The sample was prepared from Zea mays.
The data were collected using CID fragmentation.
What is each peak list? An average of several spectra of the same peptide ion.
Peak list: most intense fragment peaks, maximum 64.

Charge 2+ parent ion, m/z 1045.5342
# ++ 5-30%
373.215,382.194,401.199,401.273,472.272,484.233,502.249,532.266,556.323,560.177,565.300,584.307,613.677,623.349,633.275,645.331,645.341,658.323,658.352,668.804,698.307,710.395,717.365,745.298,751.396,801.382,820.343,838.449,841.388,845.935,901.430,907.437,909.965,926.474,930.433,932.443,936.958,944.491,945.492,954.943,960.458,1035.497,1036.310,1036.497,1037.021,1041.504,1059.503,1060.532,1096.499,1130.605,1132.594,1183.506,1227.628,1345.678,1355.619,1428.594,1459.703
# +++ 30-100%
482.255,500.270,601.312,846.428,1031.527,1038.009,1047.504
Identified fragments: 401.199: b4, 401.273: y3, 472.272: a5, 482.255: b5-H2O, 500.270: b5, 601.312: b6, 645.341: y5, 658.352: b7, 841.388: b9-H2O, 901.430: y17-NH3^2+, 909.965: y17^2+, 926.474: y8-H2O, 936.958: y18-NH3^2+, 944.491: y8, 945.492: y18^2+, 960.458: b10, 1031.527: y9, 1036.497: prec-H2O^2+, 1037.021: prec-NH3^2+, 1041.504: b11-H2O, 1059.503: b11, 1130.605: y10, 1227.628: b13-H2O, 1345.678: y12
Call: TVAEVTGSNTVSVAEDELLR
Confidence in the match: confident, 99%
Other contenders: -
Calculated mass: 2089.0539 Da
Matched intensity: 41%
Order not shown by the fragments: T1-V2, N9-T10, V13-E15, D16-E17, L18-R20